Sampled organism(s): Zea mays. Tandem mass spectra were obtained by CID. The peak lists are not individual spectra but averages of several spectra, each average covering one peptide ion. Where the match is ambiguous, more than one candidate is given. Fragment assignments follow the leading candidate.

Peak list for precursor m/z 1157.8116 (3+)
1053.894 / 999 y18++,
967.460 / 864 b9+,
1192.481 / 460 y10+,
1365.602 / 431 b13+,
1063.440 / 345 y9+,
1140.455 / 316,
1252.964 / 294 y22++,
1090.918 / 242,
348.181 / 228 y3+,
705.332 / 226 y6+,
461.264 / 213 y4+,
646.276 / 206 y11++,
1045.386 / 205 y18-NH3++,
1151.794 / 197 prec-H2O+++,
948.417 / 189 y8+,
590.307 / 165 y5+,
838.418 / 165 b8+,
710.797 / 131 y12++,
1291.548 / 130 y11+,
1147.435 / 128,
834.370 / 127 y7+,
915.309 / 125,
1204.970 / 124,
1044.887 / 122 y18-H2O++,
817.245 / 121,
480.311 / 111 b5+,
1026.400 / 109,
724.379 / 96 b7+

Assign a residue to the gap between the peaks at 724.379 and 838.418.
Delta = 114.039; match: asparagine (N) (residue mass 114.043).

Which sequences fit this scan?
VLGPLDENEPDGEPDDDDEEVEDNEDELNSK
Posterior probability: 0.99

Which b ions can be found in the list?
b5, b7, b8, b9 and b13.

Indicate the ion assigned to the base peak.
The ion at m/z 1053.894 is y18++, corresponding to the last 18 residues (PDDDDEEVEDNEDELNSK), charge 2+.

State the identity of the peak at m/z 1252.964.
The ion y22++ accounts for m/z 1252.964: the last 22 residues (PDGEPDDDDEEVEDNEDELNSK), charge 2+.